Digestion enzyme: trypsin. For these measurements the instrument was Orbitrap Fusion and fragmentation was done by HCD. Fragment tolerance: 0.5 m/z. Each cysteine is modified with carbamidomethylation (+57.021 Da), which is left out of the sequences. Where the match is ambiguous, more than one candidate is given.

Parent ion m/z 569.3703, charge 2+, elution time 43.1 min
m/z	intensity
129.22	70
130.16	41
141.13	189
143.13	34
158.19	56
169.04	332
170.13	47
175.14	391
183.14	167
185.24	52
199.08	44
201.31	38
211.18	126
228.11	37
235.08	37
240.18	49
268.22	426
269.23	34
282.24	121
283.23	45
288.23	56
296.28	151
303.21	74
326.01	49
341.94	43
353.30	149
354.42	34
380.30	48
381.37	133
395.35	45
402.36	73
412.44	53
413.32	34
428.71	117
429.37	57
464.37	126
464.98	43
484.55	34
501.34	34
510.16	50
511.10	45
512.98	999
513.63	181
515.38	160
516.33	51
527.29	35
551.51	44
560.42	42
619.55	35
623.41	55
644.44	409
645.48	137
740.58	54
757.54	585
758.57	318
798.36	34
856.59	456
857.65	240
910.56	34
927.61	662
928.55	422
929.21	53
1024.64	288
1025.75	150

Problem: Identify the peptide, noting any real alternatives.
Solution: IPAVLELVKR - 0.99

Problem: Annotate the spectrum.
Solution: 175.14: y1, 303.21: y2, 402.36: y3, 515.38: y4, 644.44: y5, 757.54: y6, 856.59: y7, 428.71: y7^2, 927.61: y8, 464.37: y8^2, 1024.64: y9, 512.98: y9^2, 211.18: b2, 282.24: b3, 381.37: b4, 623.41: b6, 158.19: y1-17, 740.58: y6-17, 910.56: y8-17, 183.14: a2, 353.30: a4, 560.42: precursor-18^2, 516.33: y4+i, 645.48: y5+i, 758.57: y6+i, 857.65: y7+i, 928.55: y8+i, 1025.75: y9+i

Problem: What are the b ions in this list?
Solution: b2, b3, b4 and b6.

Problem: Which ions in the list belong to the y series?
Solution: y1, y2, y3, y4, y5, y6, y7, y8 and y9.

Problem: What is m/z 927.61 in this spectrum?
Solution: The identity of the m/z 927.61 peak is y8: the last 8 residues (AVLELVKR), charge 1+.

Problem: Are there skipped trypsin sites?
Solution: The peptide has 1, after K9.